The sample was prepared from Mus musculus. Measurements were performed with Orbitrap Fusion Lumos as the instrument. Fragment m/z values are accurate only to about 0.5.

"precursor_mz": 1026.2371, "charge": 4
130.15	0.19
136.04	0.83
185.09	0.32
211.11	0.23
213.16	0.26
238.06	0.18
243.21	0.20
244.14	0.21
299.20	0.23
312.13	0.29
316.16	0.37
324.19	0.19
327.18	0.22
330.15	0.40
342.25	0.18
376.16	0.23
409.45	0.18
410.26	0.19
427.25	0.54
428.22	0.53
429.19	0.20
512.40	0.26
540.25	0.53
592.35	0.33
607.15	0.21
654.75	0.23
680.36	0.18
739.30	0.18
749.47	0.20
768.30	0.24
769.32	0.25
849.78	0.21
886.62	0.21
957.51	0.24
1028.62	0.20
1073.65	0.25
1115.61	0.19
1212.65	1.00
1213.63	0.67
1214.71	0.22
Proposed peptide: no confident match